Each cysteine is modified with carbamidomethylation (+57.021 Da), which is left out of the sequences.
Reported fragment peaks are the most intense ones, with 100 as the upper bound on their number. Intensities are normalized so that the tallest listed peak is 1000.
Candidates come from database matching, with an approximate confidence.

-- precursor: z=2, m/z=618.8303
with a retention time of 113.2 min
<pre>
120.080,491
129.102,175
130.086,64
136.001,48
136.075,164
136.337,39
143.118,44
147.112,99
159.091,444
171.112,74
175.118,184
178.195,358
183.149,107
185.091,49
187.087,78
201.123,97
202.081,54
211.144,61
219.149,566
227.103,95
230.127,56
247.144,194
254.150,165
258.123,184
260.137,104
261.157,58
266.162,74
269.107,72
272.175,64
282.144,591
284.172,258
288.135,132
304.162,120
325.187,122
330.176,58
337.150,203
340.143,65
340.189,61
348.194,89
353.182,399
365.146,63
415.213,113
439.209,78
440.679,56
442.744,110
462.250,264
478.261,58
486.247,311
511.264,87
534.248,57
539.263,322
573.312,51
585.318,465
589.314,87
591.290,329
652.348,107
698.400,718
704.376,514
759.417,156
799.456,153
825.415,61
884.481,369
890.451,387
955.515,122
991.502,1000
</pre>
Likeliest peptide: (pyro)-QAVAWLVAMHK
Posterior probability: 0.99
Modified residues: cyclisation to pyroglutamate on the N-terminus
Chemical formula: C58H89N15O13S
Theoretical neutral mass: 1235.6485 Da
Intensity explained: 43%
Bonds covered: 8 of 10
Neutral mass: 1235.646 Da
Annotated peaks: 698.40 y6+; 282.14 b3+; 585.32 y5+; 159.09 W immonium; 353.18 b4+; 884.48 y7+; 539.26 b5+; 486.25 y4+; 284.17 y2+; 129.10 y1-H2O+; 254.15 a3+; 955.52 y8+; 325.19 a4+; 415.21 y3+; 442.74 y7++; 652.35 b6+; 147.11 y1+; 511.26 a5+; 439.21 int(VAMH); 266.16 y2-H2O+; 340.14 int(AMH); 130.09 y1-NH3+; 478.26 y8++
Likely co-fragmented peptide: FVTWIEGVMR/2 at m/z 619.32, with 175.12 y1+; 247.14 b2+; 348.19 b3+; 462.25 y4+; 591.29 y5+; 704.38 y6+; 890.45 y7+; 991.50 y8+

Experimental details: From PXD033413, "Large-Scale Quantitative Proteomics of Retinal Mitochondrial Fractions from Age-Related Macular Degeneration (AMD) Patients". This one is from Homo sapiens. Sample details: material: retinal pigment epithelium, organelle-enriched fraction; clinical group: no AMD (Minnesota Grading System stage 1). Digest: trypsin. Which instrument? Orbitrap Fusion Lumos.